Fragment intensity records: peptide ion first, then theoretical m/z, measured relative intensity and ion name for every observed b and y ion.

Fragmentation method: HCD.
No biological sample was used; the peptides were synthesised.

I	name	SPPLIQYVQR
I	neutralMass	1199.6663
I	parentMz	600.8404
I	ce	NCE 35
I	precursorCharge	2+
No.;mass/charge;Relative;Ion
1;175.119;21;y1
2;185.092;36;b2
3;282.145;15;b3
4;303.178;6;y2
5;395.229;10;b4
6;402.246;5;y3
7;508.313;4;b5
8;508.798;16;y8²⁺
9;557.324;49;y9²⁺
10;565.309;15;y4
11;693.368;31;y5
12;806.452;28;y6
13;919.536;18;y7
14;1016.589;100;y8

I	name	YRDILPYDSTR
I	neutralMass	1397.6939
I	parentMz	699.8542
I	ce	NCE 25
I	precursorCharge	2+
No.;mass/charge;Relative;Ion
1;320.172;12;b2
2;363.199;100;y3
3;435.199;14;b3
4;548.283;3;b4
5;618.323;4;y10²⁺
6;661.367;23;b5
7;738.342;31;y6
8;851.426;11;y7
9;964.510;18;y8
10;1036.510;95;b8
11;1079.537;26;y9
12;1224.589;10;b10

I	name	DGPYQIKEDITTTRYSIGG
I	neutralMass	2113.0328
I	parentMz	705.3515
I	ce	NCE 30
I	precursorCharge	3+
No.;mass/charge;Relative;Ion
1;133.061;74;y2
2;173.056;7;b2
3;246.145;13;y3
4;270.108;14;b3
5;433.172;9;b4
6;523.743;20;b9²⁺
7;561.230;22;b5
8;652.341;19;y6
9;674.314;26;b6
10;720.870;9;y13²⁺
11;753.389;41;y7
12;809.907;12;b14²⁺
13;854.437;78;y8
14;891.439;13;b15²⁺
15;922.973;12;y16²⁺
16;931.452;14;b8
17;934.955;55;b16²⁺
18;955.484;100;y9
19;991.497;19;b17²⁺
20;1046.479;48;b9
21;1068.568;9;y10
22;1159.563;14;b10
23;1183.595;9;y11